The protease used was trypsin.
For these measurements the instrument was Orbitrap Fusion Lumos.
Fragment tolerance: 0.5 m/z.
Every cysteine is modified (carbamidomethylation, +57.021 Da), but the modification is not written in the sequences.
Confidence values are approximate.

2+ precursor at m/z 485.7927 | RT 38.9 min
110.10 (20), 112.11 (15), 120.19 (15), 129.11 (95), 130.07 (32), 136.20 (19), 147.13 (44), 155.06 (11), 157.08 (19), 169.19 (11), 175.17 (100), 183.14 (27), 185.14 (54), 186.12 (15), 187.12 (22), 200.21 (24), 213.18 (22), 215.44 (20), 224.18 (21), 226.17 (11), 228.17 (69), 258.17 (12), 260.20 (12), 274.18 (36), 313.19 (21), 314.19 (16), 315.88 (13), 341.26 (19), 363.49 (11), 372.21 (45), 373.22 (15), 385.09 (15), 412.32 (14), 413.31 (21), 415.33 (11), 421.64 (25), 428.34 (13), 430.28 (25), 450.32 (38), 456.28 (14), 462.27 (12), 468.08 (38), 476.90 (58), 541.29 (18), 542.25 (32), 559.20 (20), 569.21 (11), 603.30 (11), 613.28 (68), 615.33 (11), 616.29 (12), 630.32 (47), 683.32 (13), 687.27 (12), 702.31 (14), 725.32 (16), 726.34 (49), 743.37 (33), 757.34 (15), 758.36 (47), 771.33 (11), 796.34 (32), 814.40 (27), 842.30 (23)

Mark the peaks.
y_1 = 175.17; b_2 = 129.11; b_3 = 228.17; precursor-H2O 2+ = 476.90; y_5 = 630.32; y_6 2+ = 372.21; y_8 2+ = 450.32; y_6 = 743.37; b_8 = 796.34; y_3 = 430.28; a_3 = 200.21; y_7 = 842.30; y_2-H2O or a_4 = 313.19; y_4 = 559.20; b_4 = 341.26; y_1-H2O = 157.08; b_6 = 541.29; b_5 or y_3-H2O = 412.32; y_5 2+ = 315.88

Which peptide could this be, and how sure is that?
AGVLAEVRR
Assignment confidence: 0.99
Alternative assignments: nothing close

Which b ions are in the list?
b2, b3, b4, b6 and b8.